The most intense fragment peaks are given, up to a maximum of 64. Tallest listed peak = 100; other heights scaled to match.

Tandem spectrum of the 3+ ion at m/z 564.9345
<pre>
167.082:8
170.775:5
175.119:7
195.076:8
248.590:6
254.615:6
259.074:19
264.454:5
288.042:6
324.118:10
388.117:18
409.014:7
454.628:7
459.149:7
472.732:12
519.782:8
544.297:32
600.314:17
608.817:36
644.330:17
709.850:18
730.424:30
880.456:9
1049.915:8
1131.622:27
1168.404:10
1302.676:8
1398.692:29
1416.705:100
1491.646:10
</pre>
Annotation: 1416.705 -> y11; 608.817 -> y9++; 544.297 -> y8++; 730.424 -> y5; 1398.692 -> y11-H2O; 259.074 -> b2-H2O; 388.117 -> b3-H2O; 644.330 -> y10++; 459.149 -> b4-H2O; 175.119 -> y1
Proposed peptide: EM[+15.9949]EAELEDERK[+14.0157]QR
Confidence in the match: tentative
Could also be: EM[+15.9949]EAELEDE[+14.0157]RKQR (speculative); EM[+15.9949]EAELEDER[+14.0157]KQR (speculative)
Too few site-determining ions to place the modification firmly.

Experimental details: Sample origin: Homo sapiens. The sample: material: kidney glomeruli (laser-microdissected, FFPE biopsy); clinical group: primary focal segmental glomerulosclerosis. Cleavage enzyme: trypsin. Spectra from Q Exactive.